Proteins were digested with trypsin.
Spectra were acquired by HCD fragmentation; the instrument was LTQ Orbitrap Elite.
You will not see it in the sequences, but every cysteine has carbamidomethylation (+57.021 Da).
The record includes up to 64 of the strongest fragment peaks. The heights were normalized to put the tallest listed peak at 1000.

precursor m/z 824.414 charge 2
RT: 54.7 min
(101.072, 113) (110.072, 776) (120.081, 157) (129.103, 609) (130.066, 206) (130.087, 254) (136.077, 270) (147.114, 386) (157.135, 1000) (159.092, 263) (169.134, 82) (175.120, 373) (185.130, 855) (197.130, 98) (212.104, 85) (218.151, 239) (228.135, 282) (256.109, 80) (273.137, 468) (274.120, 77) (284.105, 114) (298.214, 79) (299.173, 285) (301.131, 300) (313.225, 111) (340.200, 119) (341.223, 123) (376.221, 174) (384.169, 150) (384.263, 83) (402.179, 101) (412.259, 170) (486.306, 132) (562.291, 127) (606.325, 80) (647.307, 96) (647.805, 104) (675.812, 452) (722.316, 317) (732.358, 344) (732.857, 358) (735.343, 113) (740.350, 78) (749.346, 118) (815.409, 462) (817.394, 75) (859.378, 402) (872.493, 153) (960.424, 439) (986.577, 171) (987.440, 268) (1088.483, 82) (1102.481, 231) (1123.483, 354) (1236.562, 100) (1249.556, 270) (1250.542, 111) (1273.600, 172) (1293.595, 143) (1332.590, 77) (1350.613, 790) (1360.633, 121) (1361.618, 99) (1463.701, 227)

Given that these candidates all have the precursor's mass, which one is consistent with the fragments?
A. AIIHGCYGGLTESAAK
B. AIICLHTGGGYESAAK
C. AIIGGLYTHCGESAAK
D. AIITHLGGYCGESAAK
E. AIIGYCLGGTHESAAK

C, sequence AIIGGLYTHCGESAAK. Ion matches (b and y): 9 for A, 9 for B, 18 for C, 12 for D and 11 for E.

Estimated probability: 0.99
Ion assignments: 157.14 (a2); 185.13 (b2); 1350.61 (y13); 110.07 (imm(H)); 129.10 (y1-H2O); 815.41 (precursor-H2O++); 675.81 (y13++); 960.42 (y9); 859.38 (y8); 147.11 (y1); 732.86 (y14++ isotope); 1123.48 (y10); 732.36 (y14++); 722.32 (y7); 228.14 (int(IGG)); 136.08 (imm(Y)); 130.09 (y1-NH3); 218.15 (y2); 1463.70 (y14); 376.22 (y4); 412.26 (b5); 384.17 (int(YTH-H2O)); 1293.60 (y12); 562.29 (y6); 341.22 (int(IIGG)); 647.81 (y12++ isotope); 402.18 (int(YTH)); 1236.56 (y11); 647.31 (y12++); 384.26 (a5); 298.21 (b3)